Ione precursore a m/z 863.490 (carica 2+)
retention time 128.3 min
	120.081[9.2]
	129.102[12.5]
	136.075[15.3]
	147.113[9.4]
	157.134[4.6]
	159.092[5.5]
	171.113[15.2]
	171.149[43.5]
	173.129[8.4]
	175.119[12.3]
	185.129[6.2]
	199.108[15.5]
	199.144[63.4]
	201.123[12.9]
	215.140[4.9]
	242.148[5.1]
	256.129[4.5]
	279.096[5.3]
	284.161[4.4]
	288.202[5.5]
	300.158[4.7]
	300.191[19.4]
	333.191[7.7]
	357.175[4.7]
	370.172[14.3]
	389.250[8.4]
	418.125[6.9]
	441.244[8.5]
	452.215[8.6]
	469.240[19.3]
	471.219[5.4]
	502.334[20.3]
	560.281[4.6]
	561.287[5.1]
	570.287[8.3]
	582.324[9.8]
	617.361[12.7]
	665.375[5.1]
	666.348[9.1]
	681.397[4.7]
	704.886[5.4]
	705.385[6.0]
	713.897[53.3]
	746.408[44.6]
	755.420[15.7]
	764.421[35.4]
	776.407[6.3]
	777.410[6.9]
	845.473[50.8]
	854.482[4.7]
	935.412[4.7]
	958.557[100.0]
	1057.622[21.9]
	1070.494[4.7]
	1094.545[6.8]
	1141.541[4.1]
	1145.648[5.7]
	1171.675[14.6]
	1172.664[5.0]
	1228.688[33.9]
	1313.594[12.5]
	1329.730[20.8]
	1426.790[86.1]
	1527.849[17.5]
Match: VVTPTGNVLVEDLTLR (firm, 99%)
Formula: C76H132N20O25 | Explained intensity: 80% | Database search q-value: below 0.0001
Peaks accounted for:
- internal TP-CO, 171.11
- a2, 171.15
- internal VT-CO, 173.13
- y1, 175.12
- internal TP, 199.11
- b2, 199.14
- internal VT, 201.12
- internal LT, 215.14
- internal PTG, 256.13
- y2, 288.20
- b3, 300.19
- internal TPTG, 357.18
- internal PTGN, 370.17
- y3, 389.25
- internal PTGNV, 469.24
- y4, 502.33
- internal PTGNVL, 582.32
- y5, 617.36
- y12++, 665.38
- y13-H2O++, 704.89
- y13-NH3++, 705.39
- y13++, 713.90
- y6, 746.41
- y14-H2O++, 755.42
- y14++, 764.42
- y7, 845.47
- precursor-H2O++, 854.48
- y8, 958.56
- y9, 1057.62
- y10, 1171.68
- y11, 1228.69
- y12, 1329.73
- y13, 1426.79
- y14, 1527.85

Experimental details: Organism of origin: Arabidopsis thaliana. Sample conditions: material: seedlings; time: 8 days growth, 6 h biotin labelling; medium: liquid medium; extract: streptavidin-purified biotinylated proteins, on-bead trypsin digest. Proteins were proteolysed with trypsin. Acquisition instrument: Q Exactive Plus.